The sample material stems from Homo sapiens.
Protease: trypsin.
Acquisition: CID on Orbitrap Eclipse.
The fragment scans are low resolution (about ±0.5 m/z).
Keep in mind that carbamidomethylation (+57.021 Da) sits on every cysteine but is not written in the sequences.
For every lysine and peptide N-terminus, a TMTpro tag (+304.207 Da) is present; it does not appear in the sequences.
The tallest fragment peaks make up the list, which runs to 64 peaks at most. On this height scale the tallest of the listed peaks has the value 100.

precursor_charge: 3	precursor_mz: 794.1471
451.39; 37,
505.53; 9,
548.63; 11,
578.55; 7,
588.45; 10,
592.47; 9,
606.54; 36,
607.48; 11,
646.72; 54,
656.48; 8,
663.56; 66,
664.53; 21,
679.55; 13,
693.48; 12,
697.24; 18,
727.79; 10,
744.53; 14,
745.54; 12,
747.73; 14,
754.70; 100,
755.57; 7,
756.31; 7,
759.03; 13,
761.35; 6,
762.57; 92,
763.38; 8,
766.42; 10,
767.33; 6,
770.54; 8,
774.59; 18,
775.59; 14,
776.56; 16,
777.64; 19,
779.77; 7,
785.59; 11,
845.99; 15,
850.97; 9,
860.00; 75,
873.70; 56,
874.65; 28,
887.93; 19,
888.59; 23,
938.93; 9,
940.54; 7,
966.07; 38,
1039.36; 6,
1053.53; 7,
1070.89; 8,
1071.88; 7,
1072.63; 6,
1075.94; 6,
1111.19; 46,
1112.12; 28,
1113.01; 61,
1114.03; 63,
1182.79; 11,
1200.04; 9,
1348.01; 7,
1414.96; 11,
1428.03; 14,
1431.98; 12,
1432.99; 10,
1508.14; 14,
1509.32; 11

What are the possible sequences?
SLTPAVPVESKPDK
ID confidence: 0.99

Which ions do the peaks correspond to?
754.70 y_8++, 860.00 b_11++, 663.56 y_3, 873.70 b_6, 451.39 y_1, 606.54 b_3, 874.65 b_6 M+1, 664.53 y_3 M+1, 697.24 y_7-H2O++, 774.59 b_5, 1508.14 y_8, 607.48 b_3 M+1, 1182.79 y_5, 548.63 y_4++, 1509.32 y_8 M+1, 588.45 b_3-H2O, 938.93 y_12++, 505.53 b_2, 656.48 y_6++, 578.55 a_3

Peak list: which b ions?
b2, b3, b5, b6 and b11.